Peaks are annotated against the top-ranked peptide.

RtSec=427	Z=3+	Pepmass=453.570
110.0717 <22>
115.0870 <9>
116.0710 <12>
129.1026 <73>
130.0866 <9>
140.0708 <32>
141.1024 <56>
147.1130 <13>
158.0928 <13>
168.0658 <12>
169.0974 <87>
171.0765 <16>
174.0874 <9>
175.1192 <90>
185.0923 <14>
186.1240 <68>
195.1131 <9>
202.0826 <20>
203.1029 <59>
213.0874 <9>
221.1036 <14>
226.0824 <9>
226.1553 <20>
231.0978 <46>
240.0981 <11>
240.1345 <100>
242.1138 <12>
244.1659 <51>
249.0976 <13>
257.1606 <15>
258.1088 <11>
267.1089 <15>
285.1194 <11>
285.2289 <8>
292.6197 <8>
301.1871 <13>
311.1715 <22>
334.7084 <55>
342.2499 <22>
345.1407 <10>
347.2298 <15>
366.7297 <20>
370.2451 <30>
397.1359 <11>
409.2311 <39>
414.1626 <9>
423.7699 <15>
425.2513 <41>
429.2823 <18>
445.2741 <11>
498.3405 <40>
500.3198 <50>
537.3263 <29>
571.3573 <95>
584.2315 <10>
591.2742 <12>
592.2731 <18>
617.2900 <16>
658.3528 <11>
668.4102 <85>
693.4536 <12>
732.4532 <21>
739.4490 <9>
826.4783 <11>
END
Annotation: y1 +K (147.1130), y2 +P (244.1659), y3 +K(+57.02) (429.2823), y4 +A (500.3198), y5 +A (571.3573), y6 +P (668.4102), y6++ (334.7084), y7 +A (739.4490), y8 +S (826.4783), b2 +TE (231.0978), b3 +N (345.1407), y1-H2O (129.1026), y1-NH3 (130.0866), y2-H2O (226.1553), b2-H2O (213.0874), b4-H2O (414.1626), a2 (203.1029), internal-APA (240.1345), internal-APAA (311.1715), internal-PAAK(+57.02) (425.2513)
Match: TENSTSAPAAK(+57.02)PK
Confidence: likely
Also possible: none

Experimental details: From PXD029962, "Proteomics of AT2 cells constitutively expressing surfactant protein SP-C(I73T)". Sampled organism(s): Mus musculus. Sample conditions: strain: C57BL/6J; material: isolated lung alveolar type 2 cells; genotype: Sftpc I73T knock-in with Emc3 deletion in AT2 cells (I73T/CreERT;Emc3 flox/flox). The proteins had been digested by trypsin. The instrument was Q Exactive HF, and the fragmentation method was HCD.